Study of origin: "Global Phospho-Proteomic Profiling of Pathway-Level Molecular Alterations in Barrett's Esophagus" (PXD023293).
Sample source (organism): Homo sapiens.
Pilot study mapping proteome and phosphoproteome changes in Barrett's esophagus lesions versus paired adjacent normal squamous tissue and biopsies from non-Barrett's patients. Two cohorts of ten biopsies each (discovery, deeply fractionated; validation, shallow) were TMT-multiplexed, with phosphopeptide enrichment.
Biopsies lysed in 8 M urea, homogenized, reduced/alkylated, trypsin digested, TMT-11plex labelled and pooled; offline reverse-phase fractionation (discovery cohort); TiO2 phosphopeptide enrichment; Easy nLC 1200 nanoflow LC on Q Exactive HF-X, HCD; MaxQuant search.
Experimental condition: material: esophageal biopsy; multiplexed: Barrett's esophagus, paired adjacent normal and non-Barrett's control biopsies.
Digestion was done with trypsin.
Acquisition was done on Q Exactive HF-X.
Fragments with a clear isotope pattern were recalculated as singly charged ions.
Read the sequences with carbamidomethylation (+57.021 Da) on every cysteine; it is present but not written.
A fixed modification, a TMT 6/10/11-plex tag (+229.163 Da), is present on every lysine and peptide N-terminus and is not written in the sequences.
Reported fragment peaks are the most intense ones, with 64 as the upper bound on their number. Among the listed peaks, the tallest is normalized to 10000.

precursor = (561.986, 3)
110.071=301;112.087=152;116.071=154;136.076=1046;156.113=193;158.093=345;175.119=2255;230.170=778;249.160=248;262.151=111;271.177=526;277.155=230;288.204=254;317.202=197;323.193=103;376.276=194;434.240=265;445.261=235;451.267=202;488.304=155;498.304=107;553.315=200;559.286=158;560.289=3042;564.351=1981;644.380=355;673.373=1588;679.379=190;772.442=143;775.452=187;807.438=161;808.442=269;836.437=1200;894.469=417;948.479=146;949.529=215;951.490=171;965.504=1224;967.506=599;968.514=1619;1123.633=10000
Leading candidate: ISVDQHGDNLK (70%); alternatively another sequence or form (30%)
Assigned peaks: 376.28 = y(1) | 775.45 = y(5) | 644.38 = b(4) | 772.44 = b(5) | 110.07 = imm H | 230.17 = tag ion